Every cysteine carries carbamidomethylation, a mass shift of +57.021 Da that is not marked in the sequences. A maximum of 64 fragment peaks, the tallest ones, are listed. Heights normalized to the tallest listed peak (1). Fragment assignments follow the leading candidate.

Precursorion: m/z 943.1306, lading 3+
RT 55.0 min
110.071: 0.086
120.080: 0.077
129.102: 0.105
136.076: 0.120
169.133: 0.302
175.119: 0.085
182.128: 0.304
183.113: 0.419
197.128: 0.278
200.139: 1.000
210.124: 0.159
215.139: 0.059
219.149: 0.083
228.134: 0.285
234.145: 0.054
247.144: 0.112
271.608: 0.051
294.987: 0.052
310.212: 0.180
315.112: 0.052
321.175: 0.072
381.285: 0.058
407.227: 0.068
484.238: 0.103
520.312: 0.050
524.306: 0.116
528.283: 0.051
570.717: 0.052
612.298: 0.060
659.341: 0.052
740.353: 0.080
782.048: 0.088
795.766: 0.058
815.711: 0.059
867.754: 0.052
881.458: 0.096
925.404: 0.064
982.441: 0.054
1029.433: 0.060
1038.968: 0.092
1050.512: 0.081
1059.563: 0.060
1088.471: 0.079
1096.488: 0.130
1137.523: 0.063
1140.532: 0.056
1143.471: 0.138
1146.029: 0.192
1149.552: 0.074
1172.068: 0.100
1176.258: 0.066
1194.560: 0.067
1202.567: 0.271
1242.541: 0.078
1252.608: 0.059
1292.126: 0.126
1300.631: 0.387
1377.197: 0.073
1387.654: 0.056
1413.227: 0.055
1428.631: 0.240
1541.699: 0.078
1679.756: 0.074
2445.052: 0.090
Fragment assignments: 234.145: y2, 321.175: y3, 484.238: y4, 612.298: y5, 740.353: y6, 1029.433: y8, 1143.471: y9, 1242.541: y10, 1428.631: y11, 1541.699: y12, 925.404: y15²⁺, 982.441: y16²⁺, 1038.968: y17²⁺, 1096.488: y18²⁺, 1146.029: y19²⁺, 1202.567: y20²⁺, 1300.631: y22²⁺, 228.134: b2, 129.102: y1-H2O, 1137.523: y19-NH3²⁺, 1292.126: y22-NH3²⁺, 210.124: b2-H2O, 407.227: b4-NH3, 520.312: b5-NH3, 200.139: a2, 169.133: int. VP-CO, 197.128: int. VP, 310.212: int. PVL, 524.306: int. PVLVD, 110.071: Imm-H, 136.076: Imm-Y
Candidates, best first:
1) QVPVLVDLNGNHLWVNCEQQYSSK (confident)
Calculated monoisotopic mass: 2826.3759 Da
Precursor mass error: -2.1 ppm
Matched intensity: 64%
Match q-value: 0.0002
Protein: Basic 7S globulin (BG, P13917)
Observed mass: 2826.370 Da

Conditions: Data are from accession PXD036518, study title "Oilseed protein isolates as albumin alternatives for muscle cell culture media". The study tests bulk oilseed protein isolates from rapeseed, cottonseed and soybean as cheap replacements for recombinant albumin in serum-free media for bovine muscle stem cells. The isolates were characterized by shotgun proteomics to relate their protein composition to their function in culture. Sample details: organism: Glycine max; material: soybean protein isolate; extract: alkaline extraction, acid precipitation, soluble at pH 7.2, ultrafiltration 3 kDa. Proteins were digested with trypsin. Instrument: Orbitrap Exploris 480 (fragmentation by HCD).